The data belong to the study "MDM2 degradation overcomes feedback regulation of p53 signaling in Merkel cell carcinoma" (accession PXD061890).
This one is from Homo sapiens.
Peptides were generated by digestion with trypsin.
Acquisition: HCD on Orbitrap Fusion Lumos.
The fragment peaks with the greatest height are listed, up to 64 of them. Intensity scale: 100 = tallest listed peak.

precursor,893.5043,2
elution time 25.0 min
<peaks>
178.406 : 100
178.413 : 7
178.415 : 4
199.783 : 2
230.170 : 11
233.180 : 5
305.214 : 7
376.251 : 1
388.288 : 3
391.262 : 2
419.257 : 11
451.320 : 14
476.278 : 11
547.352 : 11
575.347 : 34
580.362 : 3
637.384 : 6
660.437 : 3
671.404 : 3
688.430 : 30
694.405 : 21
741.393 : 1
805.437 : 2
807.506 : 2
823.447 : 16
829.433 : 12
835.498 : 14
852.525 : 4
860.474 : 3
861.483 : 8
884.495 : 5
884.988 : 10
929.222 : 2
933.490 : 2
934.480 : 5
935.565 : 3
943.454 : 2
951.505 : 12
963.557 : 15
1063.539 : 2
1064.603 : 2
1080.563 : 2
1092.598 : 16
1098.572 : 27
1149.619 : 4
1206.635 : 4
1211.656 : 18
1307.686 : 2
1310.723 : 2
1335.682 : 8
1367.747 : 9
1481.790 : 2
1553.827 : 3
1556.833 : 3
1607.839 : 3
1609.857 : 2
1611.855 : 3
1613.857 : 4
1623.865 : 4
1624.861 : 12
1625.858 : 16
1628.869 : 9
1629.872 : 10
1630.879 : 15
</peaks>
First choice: (tmtpro)-NGVIFQEGGEK(tmtpro) - very high, 99%
PTMs: a TMTpro tag on the N-terminus and a TMTpro tag on K11 | Elemental formula: C67[13C]14H130N16[15N]4O24 | Calculated mass: 1784.9918 Da | Cleavages seen: 10 of 10 | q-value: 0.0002 | Protein: THO complex subunit 2 (THOC2, Q8NI27) | Protein's organism: Homo sapiens | Order taken from the database: none
Peaks accounted for: y1 at 451.320, y2 at 580.362, y3 at 637.384, y4 at 694.405, y5 at 823.447, y6 at 951.505, y7 at 1098.572, y8 at 1211.656, y9 at 1310.723, y10 at 1367.747, b1 at 419.257, b2 at 476.278, b3 at 575.347, b4 at 688.430, b5 at 835.498, b6 at 963.557, b7 at 1092.598, b8 at 1149.619, b9 at 1206.635, b10 at 1335.682, y5-18 at 805.437, y6-18 at 933.490, y6-17 at 934.480, y7-18 at 1080.563, b4-17 at 671.404, a1 at 391.262, a3 at 547.352, a4 at 660.437, a5 at 807.506, a6 at 935.565, a7 at 1064.603, a10 at 1307.686, precursor-18^2 at 884.495, precursor-17^2 at 884.988, intact tag at 305.214